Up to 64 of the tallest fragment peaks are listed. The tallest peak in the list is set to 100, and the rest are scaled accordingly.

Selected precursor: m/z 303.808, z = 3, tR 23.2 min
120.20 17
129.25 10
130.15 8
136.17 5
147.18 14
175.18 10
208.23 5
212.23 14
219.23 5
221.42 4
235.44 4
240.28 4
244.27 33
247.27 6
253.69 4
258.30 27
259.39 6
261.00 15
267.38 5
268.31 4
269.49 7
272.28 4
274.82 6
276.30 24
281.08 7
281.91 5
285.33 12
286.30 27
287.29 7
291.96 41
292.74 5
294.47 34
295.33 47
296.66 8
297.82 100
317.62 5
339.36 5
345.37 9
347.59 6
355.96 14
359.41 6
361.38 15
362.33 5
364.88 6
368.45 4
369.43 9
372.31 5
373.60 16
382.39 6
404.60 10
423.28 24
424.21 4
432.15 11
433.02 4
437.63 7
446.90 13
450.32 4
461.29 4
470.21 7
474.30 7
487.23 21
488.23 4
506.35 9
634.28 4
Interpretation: YHADFEK
How sure: highly likely
Modifications: none
Formula: C42H56N10O13
Explained intensity: 35%
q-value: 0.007
Measured neutral mass: 908.402 Da
Order not shown by the fragments: Y1-A3
Annotation:
297.82	prec-18^3
244.27	b4^2
423.28	y3
276.30	y2
487.23	b4
120.20	F immonium
212.23	y3^2
147.18	y1
129.25	y1-18
372.31	b3
634.28	b5
424.21	y3 M+1
488.23	b4 M+1

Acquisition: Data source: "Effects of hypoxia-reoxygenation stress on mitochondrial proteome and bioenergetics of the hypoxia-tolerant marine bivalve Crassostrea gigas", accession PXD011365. The origin of the sample is Magallana gigas. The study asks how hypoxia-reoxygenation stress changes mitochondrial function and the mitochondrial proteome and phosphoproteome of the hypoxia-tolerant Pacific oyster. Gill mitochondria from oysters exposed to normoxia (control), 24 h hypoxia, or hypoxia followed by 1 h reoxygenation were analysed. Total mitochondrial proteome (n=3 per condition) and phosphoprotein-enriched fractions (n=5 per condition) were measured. Experimental condition: material: gill mitochondria; extract: phosphoprotein-enriched mitochondrial proteins. Enzyme used for proteolysis: trypsin. Fragmentation = CID. Low-resolution MS/MS; allow 0.5 m/z on fragment masses.